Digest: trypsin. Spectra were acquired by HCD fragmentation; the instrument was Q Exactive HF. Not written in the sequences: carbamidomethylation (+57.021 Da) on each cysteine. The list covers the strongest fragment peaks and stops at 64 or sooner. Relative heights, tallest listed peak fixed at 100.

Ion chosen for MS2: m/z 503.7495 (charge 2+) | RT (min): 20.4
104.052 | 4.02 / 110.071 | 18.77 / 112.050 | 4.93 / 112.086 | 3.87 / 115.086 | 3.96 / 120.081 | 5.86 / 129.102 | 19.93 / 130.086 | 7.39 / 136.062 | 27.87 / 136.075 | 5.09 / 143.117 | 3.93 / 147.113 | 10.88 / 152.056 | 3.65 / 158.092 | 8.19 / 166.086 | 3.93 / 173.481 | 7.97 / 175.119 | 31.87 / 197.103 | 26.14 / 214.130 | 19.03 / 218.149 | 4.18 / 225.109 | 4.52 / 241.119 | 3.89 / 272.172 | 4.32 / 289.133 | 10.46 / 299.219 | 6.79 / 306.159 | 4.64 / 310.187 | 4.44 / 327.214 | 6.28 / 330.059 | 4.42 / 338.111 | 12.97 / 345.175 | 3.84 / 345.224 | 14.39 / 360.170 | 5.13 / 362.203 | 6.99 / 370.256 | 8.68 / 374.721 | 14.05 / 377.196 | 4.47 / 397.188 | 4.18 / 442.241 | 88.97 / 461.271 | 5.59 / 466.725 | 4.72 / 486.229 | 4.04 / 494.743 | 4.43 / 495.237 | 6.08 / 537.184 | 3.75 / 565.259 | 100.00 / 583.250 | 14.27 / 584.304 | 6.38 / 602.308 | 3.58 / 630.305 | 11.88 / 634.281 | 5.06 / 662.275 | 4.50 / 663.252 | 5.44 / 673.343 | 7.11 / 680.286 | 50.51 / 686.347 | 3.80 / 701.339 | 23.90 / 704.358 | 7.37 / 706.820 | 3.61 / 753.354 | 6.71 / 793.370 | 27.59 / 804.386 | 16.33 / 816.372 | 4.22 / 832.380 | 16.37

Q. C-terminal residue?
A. Residue: arginine (R).

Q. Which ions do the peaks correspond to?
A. [(104.052, "Imm-M"), (112.086, "Imm-R-17"), (158.092, "y1-17"), (175.119, "y1"), (197.103, "b2-17"), (214.130, "b2"), (289.133, "y2-17"), (299.219, "a3"), (306.159, "y2"), (310.187, "b3-17"), (327.214, "b3"), (360.170, "y3-17"), (377.196, "y3"), (397.188, "y7^2"), (442.241, "b4"), (466.725, "y8-17^2"), (494.743, "precursor-18^2"), (495.237, "precursor-17^2"), (565.259, "y5"), (602.308, "a6"), (630.305, "b6"), (673.343, "a7"), (680.286, "y6"), (701.339, "b7"), (793.370, "y7"), (804.386, "a8"), (832.380, "b8")]

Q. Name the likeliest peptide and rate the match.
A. {"GRLN(deam)GMAMR": "99%"}

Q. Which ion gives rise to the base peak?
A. The signal at m/z 565.259 corresponds to y5, namely the last 5 residues (GMAMR), charge 1+.

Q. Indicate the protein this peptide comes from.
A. Glyceraldehyde-3-phosphate dehydrogenase (gap, T0BM94), residues 226 to 234.